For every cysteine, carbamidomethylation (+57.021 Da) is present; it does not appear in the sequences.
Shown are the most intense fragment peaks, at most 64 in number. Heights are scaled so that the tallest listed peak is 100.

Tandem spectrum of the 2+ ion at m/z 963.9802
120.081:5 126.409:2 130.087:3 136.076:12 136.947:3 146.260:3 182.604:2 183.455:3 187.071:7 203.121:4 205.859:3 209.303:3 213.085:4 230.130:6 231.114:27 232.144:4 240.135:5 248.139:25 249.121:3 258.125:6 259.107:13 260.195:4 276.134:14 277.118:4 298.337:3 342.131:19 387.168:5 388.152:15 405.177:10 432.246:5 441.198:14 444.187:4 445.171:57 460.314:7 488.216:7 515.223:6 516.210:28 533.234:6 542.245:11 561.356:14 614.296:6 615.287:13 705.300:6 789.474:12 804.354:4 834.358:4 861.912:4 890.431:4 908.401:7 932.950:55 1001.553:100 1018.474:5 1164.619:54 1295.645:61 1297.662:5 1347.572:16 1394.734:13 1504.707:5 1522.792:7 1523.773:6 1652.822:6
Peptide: QFEGAVMYPDEVTSLLK, very high, 99%
PTMs: none | Elemental formula: C87H135N19O28S | Theoretical neutral mass: 1925.9445 Da | Error: +0.7 ppm | Bonds covered: 10 of 16 | Protein match: Complex I-49kD (LOC113502730, A0A7E5WJ80) | Protein positions: 49-65 | Order not fixed by the main ion series: Q1-F2, G4-A5, P9-D10, E11-V12, S14-L15, L16-K17
Matched peaks:
120.081 5 imm F
126.409 2 ?
130.087 3 y1-NH3
136.076 12 imm Y
136.947 3 ?
146.260 3 ?
182.604 2 ?
183.455 3 ?
187.071 7 internal EG
203.121 4 internal VM-CO
205.859 3 ?
209.303 3 ?
213.085 4 ?
230.130 6 ?
231.114 27 internal VM
232.144 4 ?
240.135 5 ?
248.139 25 a2
249.121 3 ?
258.125 6 b2-H2O
259.107 13 b2-NH3
260.195 4 y2
276.134 14 b2
277.118 4 internal FE
298.337 3 ?
342.131 19 internal PDE
387.168 5 b3-H2O
388.152 15 b3-NH3
405.177 10 b3
432.246 5 ?
441.198 14 internal PDEV
444.187 4 b4-H2O
445.171 57 b4-NH3
460.314 7 y4
488.216 7 ?
515.223 6 b5-H2O
516.210 28 b5-NH3
533.234 6 b5
542.245 11 internal PDEVT
561.356 14 y5
614.296 6 b6-H2O
615.287 13 b6-NH3
705.300 6 ?
789.474 12 y7
804.354 4 ?
834.358 4 ?
861.912 4 ?
890.431 4 ?
908.401 7 b8-H2O
932.950 55 ?
1001.553 100 y9
1018.474 5 ?
1164.619 54 y10
1295.645 61 y11
1297.662 5 ?
1347.572 16 ?
1394.734 13 y12
1504.707 5 ?
1522.792 7 y14
1523.773 6 ?
1652.822 6 ?

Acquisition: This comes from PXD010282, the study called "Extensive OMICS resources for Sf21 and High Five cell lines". Species listed for the study: Spodoptera frugiperda and Trichoplusia ni. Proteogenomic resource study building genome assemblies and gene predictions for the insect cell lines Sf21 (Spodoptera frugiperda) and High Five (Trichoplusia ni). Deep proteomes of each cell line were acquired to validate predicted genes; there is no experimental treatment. The sample: strain: High Five; material: cells; extract: tryptic peptides, high pH reversed-phase prefractionated; method: MaxQuant Andromeda peak list, HCD FTMS. The enzyme used for digestion was trypsin. These are deconvoluted peaks, so an ion of higher charge, the precursor included, can appear at its 1+ m/z.